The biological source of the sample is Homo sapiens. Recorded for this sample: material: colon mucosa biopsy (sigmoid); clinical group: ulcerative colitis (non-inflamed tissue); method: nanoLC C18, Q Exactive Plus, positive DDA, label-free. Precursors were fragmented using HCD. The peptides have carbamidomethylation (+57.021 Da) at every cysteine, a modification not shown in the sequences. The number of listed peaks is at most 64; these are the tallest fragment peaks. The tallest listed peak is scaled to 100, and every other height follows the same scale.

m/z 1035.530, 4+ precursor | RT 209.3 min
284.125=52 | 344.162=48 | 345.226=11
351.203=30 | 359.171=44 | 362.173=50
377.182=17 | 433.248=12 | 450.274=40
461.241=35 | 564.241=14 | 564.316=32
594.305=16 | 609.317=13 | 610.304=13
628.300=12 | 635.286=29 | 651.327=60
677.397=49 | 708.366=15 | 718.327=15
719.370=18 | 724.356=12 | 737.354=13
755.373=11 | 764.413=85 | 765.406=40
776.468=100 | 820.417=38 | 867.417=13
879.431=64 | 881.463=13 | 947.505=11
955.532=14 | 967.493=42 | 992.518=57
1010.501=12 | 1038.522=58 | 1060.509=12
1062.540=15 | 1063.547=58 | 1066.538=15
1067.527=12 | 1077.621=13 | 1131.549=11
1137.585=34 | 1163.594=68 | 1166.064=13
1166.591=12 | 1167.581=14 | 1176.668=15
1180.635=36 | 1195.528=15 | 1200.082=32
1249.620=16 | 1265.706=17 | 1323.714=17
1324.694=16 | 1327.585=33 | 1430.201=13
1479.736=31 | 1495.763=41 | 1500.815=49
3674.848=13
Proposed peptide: LRGEASSLRM[Oxidation]LPTFVRATPDGSERGDFLALDLGGTNFR
ID confidence: tentative, 60%
Measured neutral mass: 4138.091 Da
Peaks accounted for: y5 at 594.305, y6 at 651.327, y7 at 764.413, y8 at 879.431, y9 at 992.518, y20-NH3++ at 1060.509, y10 at 1063.547, b32+++ at 1163.594, y12 at 1323.714, y14 at 1495.763